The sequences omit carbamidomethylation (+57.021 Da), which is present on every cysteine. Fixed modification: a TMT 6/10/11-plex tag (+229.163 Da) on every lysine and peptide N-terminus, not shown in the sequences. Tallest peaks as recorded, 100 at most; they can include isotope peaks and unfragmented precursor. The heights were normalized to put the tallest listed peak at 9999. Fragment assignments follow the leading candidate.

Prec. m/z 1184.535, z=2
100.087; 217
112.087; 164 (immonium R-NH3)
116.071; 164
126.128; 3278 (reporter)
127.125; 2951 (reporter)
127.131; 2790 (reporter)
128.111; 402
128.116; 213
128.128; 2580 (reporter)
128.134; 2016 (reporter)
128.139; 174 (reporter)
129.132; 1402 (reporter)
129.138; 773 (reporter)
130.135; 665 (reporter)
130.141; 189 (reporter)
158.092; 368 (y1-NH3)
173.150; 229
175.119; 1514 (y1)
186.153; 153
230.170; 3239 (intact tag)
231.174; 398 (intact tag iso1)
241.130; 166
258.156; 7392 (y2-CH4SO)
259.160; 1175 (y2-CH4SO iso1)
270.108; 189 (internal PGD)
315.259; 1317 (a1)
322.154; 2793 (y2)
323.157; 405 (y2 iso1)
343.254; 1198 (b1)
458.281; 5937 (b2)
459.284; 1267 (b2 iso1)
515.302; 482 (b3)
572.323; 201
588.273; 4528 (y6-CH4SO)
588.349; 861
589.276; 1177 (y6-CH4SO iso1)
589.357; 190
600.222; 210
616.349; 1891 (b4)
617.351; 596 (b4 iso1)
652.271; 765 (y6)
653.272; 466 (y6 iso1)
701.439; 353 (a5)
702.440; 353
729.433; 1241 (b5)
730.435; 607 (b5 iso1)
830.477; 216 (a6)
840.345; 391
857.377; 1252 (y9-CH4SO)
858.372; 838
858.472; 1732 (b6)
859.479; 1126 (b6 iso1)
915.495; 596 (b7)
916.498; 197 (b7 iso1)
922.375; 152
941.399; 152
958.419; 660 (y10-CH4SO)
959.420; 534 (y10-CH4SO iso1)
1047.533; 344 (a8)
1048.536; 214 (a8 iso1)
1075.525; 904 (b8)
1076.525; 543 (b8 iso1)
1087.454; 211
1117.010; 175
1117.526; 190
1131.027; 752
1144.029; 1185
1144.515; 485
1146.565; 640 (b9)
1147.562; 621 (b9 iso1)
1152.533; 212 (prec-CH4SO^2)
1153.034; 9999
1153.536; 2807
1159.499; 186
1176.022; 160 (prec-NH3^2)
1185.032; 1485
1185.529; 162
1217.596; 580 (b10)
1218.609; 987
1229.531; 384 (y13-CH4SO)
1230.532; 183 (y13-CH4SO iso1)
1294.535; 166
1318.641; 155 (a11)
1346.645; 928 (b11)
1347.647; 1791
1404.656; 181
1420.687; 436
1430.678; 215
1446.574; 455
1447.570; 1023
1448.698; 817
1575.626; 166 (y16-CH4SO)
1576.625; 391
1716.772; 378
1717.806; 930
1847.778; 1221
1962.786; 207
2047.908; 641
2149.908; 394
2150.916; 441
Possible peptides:
* LDGTLEGCAAETPGDSAGDM(ox)R | high
Modifications: oxidation on M20
Elemental formula: C91[13C]4H155N26[15N]O39S2
Monoisotopic mass: 2367.0521 Da
Explained intensity: 67%
Source protein: Serine/threonine-protein phosphatase 4 regulatory subunit 1 (Ppp4r1, Q8VI02)
Organism: Rattus norvegicus
Precursor neutral mass: 2367.055 Da

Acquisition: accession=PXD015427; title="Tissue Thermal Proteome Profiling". Source species: Rattus norvegicus. The sample was digested using trypsin. Setup: Q Exactive, HCD.